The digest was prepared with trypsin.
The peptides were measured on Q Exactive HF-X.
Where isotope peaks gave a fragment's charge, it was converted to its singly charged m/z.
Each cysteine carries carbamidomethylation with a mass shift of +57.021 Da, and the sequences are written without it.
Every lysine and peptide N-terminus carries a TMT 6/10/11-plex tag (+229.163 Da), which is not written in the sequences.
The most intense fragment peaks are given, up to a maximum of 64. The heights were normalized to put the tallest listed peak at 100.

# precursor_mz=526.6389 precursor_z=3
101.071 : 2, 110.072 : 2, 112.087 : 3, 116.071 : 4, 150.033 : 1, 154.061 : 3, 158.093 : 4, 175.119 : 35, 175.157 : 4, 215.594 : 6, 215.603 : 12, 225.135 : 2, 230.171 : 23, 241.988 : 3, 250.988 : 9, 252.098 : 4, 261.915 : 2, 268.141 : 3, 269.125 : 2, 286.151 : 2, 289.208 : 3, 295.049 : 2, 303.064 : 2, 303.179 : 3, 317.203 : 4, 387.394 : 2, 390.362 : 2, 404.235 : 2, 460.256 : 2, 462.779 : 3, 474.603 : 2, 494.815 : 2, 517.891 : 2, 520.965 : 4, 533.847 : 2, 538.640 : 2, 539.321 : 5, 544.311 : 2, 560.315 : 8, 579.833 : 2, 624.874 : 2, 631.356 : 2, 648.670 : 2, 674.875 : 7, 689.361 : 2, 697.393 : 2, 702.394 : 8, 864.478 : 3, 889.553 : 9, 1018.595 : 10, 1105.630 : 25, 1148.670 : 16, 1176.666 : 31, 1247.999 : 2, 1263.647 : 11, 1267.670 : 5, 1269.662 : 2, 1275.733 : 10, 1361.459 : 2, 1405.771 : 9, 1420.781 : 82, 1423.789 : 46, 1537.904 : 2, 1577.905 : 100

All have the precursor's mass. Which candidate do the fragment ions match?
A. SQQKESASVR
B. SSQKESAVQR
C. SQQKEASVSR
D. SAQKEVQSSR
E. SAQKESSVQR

Option B. Matching the b and y ions to the spectrum gives 4 for A, 13 for B, 4 for C, 4 for D and 7 for E.

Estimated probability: 0.99
Ions assigned:
- 101.071: Imm-Q
- 112.087: Imm-R-NH3
- 158.093: y1-NH3
- 175.119: y1
- 230.171: cleaved tag
- 286.151: y2-NH3
- 289.208: a1
- 303.179: y2
- 317.203: b1
- 404.235: b2
- 520.965: precursor-NH3^3
- 544.311: b6-H2O^2
- 560.315: y5
- 579.833: b7-H2O^2
- 631.356: y9^2
- 689.361: y6
- 702.394: b9^2
- 889.553: b4
- 1018.595: b5
- 1105.630: b6
- 1148.670: a7
- 1176.666: b7
- 1275.733: b8
- 1577.905: precursor